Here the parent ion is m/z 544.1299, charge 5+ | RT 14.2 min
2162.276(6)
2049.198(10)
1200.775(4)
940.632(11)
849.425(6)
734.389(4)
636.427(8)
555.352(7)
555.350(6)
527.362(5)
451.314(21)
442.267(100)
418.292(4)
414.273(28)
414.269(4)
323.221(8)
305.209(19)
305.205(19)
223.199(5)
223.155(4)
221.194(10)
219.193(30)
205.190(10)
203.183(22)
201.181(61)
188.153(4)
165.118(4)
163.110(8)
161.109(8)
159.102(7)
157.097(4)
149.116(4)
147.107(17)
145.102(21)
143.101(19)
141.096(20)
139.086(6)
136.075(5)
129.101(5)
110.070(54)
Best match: (itraq8)-HIIGEK(itraq8)DDFIGK(itraq8)K(itraq8)
Estimated probability: 99%
Competing matches: none
Monoisotopic mass: 2715.6358 Da
Backbone bonds with an ion: 7 of 12
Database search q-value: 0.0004
Observed mass: 2715.613 Da
Residues the ladder does not order: G4-D8, G11-K12
Ions assigned:
imm H	110.07
whole tag	305.21
a1	414.27
b1	442.27
y1	451.31
y4 2+	527.36
b2	555.35
int GEK(itraq8)D	734.39
y3	940.63
y5	1200.78
y10	2049.20
y11	2162.28

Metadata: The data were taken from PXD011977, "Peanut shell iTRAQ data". The sample was prepared from Arachis hypogaea. Sample details: run type: fraction series; material: shell; extract: high-pH reversed-phase peptide fraction; itraq channels: mixed treatment conditions. Digestion of the proteins employed trypsin. Spectra were acquired on TripleTOF 5600.